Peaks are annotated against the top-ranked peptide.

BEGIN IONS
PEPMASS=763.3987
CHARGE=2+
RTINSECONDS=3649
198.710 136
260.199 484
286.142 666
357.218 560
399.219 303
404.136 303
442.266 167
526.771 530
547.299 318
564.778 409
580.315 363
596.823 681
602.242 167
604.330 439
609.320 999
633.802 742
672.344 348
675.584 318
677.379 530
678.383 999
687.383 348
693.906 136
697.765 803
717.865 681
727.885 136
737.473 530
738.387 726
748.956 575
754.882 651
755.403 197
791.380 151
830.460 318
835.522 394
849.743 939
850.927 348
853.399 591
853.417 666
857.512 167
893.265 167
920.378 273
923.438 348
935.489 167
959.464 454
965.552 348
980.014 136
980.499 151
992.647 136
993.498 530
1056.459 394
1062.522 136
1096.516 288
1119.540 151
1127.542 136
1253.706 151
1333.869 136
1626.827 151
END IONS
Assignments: 633.802 is b11++, 286.142 is b2, 754.882 is parent-NH3++, 677.379 is y12++, 260.199 is y2, 980.499 is y9, 1119.540 is b10, 1062.522 is b9
Peptide: D(cam)LLFKDSADGFLK
Reliability: tentative
Other contenders: (cam)-DLLFKDSADGFLK (doubtful)
Measured neutral mass: 1524.783 Da

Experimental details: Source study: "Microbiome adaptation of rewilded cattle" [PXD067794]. The sample was taken from Bos taurus. The study examines the gut microbiome of a herd of rewilded cattle foraging on forest plants, grasses and seaweeds, using metagenomics, metaproteomics and plant DNA sequencing. Faecal samples from one collection period were analysed by metaproteomics to see which forages are digested and how microbial functions look. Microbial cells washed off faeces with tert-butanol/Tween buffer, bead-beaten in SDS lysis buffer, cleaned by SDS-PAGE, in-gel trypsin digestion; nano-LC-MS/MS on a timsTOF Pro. The sample: material: feces; setting: rewilded free-ranging herd, forest and coastal foraging; extract: microbial cell protein, in-gel tryptic digest. Proteins were subjected to digestion with trypsin. Data were collected on timsTOF Pro.